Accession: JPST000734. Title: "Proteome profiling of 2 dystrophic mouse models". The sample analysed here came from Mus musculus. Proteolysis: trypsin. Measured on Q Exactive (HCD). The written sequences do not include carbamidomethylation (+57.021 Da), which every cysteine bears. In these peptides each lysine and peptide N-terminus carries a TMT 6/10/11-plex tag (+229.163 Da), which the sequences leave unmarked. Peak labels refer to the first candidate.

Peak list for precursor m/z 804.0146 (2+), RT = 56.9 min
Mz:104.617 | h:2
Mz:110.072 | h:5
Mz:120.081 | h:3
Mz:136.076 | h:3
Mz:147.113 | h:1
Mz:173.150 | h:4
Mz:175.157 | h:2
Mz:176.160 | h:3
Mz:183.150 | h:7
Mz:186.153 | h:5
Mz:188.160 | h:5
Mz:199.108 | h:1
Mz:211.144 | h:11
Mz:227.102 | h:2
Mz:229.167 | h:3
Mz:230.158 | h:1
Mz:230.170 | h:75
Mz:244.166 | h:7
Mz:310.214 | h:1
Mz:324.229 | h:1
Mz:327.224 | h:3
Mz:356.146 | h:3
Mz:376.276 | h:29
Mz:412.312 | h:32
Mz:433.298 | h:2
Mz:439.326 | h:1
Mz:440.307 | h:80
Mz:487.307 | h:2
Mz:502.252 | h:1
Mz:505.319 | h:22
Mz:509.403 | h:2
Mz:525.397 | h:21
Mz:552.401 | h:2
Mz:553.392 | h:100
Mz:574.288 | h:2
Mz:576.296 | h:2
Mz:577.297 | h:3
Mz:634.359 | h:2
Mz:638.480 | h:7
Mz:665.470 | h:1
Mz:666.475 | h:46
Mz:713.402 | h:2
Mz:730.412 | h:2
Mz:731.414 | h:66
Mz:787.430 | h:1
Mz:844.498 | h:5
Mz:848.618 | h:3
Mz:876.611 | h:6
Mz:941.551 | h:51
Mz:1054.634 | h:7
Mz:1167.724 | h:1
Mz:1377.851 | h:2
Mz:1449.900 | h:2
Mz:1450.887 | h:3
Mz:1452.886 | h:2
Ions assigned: 376.276 y1 +K | 505.319 y2 +E | 634.359 y3 +E | 731.414 y4 +P | 844.498 y5 +L | 941.551 y6 +P | 1054.634 y7 +L | 1167.724 y8 +L | 327.224 b1 +P | 440.307 b2 +L | 553.392 b3 +L | 666.475 b4 +L | 876.611 b6 +PL | 487.307 y2-H2O | 713.402 y4-H2O | 412.312 a2 | 525.397 a3 | 638.480 a4 | 848.618 a6 | 183.150 LP-CO internal | 199.108 PE-CO internal | 211.144 LP internal | 227.102 PE internal | 324.229 LLP internal | 356.146 PEE internal | 230.170 whole tag
Likeliest peptide: PLLLPLPEEK 99%
Molecular formula: C71[13C]8H133N13[15N]2O19 | Theoretical neutral mass: 1606.0111 Da | Matched intensity: 89% | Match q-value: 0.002 | Protein match: Titin (Ttn, A2ASS6) | Location: 9854-9863 | Taxon: Mus musculus | Measured neutral mass: 1606.015 Da | Peptide ends: one end was not made by the enzyme | Order not shown by the fragments: none